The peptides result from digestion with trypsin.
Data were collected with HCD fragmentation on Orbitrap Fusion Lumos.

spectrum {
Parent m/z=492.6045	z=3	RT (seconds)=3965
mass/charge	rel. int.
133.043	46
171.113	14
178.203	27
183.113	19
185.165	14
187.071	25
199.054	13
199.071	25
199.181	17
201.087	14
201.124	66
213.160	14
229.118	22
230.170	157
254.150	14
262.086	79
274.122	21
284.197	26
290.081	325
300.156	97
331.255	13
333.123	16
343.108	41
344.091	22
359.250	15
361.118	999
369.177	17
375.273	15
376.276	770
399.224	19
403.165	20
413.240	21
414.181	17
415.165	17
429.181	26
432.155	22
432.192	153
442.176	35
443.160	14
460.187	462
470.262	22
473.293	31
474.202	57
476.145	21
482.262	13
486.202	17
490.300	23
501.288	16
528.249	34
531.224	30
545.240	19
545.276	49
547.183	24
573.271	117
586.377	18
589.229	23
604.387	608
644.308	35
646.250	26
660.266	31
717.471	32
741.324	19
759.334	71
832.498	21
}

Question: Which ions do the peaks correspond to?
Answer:
- b3, 361.118
- y1, 376.276
- y3, 604.387
- b4, 460.187
- b2, 290.081
- tag ion, 230.170
- a4, 432.192
- b5, 573.271
- internal EAV, 300.156
- a2, 262.086
- b7, 759.334
- internal DI-CO, 201.124
- a5, 545.276
- a1, 133.043
- b3-H2O, 343.108
- b4-H2O, 442.176
- b6, 644.308
- y4, 717.471
- y2-H2O, 473.293
- internal AVI, 284.197
- internal AD, 187.071
- internal DI, 229.118
- internal EAVI, 413.240
- y5, 832.498
- b7-H2O, 741.324
- internal VIAD, 399.224
- y3-H2O, 586.377
- a3, 333.123
- y1-NH3, 359.250
- internal VI, 213.160
- internal AV, 171.113
- internal VI-CO, 185.165
- internal EA, 201.087

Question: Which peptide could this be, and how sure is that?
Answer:
  C(cam)EAVIADILDK(tmt) | 99%